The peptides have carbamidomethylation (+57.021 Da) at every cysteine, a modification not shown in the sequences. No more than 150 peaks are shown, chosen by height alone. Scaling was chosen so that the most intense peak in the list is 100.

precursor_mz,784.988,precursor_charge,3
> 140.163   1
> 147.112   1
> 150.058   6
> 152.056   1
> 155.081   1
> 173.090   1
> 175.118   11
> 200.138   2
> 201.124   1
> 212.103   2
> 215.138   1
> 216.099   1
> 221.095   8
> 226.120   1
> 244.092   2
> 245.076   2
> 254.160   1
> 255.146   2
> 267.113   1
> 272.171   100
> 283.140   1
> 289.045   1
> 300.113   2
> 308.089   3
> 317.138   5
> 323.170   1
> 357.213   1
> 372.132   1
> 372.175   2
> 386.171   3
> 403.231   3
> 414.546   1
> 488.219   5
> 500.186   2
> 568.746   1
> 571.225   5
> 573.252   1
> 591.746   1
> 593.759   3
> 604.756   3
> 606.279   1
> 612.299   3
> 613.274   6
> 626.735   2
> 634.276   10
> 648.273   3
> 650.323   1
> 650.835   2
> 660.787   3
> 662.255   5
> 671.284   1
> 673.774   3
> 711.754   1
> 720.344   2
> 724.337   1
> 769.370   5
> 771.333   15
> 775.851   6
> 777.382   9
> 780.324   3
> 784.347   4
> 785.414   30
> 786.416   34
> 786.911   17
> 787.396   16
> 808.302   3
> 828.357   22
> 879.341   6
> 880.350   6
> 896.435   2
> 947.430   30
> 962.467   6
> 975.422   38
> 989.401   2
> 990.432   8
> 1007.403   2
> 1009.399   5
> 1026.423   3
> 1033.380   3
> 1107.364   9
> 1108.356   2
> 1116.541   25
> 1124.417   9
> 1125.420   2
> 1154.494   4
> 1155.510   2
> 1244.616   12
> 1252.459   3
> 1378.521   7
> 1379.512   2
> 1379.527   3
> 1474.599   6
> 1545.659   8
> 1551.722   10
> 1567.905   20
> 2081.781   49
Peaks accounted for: {"175.118": "y1", "272.171": "y2", "648.273": "y5", "808.302": "y6", "879.341": "y7", "1007.403": "y8", "1378.521": "y11", "317.138": "b2", "634.276": "b5", "771.333": "b6", "386.171": "b6^2+", "828.357": "b7", "975.422": "b8", "488.219": "b8^2+", "593.759": "b10^2+", "673.774": "b11^2+", "1474.599": "b12", "1545.659": "b13", "2081.781": "b17", "254.160": "y2-H2O", "255.146": "y2-NH3", "989.401": "y8-H2O", "300.113": "b2-NH3", "606.279": "a5", "947.430": "a8", "155.081": "internal-PG", "212.103": "internal-PN", "372.132": "internal-PNC", "571.225": "internal-PNCQA", "880.350": "y7 13C", "1379.527": "y11 13C"}
Candidates, best first:
  CRPGYHGFPNCQACTCDPR, probability 99%
PTMs: only the fixed ones | Molecular formula: C95H141N33O30S4 | Bonds covered: 12 of 18 | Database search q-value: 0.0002 | Protein: Laminin subunit alpha-5 (LAMA5, O15230) | Taxon: Homo sapiens

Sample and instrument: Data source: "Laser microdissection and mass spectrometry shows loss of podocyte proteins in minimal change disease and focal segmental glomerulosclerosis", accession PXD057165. Species: Homo sapiens. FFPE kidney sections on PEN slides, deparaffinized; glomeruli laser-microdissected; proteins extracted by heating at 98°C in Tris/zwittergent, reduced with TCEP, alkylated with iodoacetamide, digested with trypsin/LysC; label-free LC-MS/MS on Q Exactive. Experimental condition: material: kidney glomeruli (laser-microdissected, FFPE biopsy); clinical group: primary focal segmental glomerulosclerosis. The digestion used trypsin. Mass spectrometer: Q Exactive.